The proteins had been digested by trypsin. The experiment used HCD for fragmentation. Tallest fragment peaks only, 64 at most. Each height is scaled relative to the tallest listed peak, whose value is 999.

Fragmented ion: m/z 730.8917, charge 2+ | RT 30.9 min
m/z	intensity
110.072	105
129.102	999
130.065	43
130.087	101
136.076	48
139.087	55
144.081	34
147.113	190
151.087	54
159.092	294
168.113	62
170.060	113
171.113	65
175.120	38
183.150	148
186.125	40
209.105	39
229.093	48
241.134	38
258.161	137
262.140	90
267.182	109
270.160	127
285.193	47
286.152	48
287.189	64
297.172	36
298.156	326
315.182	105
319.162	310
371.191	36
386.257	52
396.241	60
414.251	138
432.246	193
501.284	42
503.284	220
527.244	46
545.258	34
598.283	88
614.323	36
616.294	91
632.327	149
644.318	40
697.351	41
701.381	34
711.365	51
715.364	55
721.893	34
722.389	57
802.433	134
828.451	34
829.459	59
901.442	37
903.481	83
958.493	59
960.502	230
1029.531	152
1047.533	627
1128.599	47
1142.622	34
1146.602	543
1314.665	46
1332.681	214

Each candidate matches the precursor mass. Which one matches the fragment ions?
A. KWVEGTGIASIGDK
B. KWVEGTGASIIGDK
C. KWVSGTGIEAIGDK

KWVSGTGIEAIGDK, option C. Matching b and y ions: 12 for A, 12 for B and 20 for C.

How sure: very strong
Marked peaks: {"129.102": "y1-H2O", "130.087": "y1-NH3", "147.113": "y1", "159.092": "immonium W", "171.113": "int GI", "262.140": "y2", "287.189": "a2", "297.172": "b2-H2O", "298.156": "b2-NH3", "315.182": "b2", "319.162": "y3", "371.191": "int GIEA", "386.257": "a3", "396.241": "b3-H2O", "414.251": "b3", "432.246": "y4", "501.284": "b4", "503.284": "y5", "632.327": "y6", "721.893": "precursor-H2O++", "722.389": "precursor-H2O++ M+1", "802.433": "y8", "829.459": "b8", "903.481": "y9", "958.493": "b9", "960.502": "y10", "1029.531": "b10", "1047.533": "y11", "1128.599": "y12-H2O", "1142.622": "b11", "1146.602": "y12", "1314.665": "b13", "1332.681": "y13"}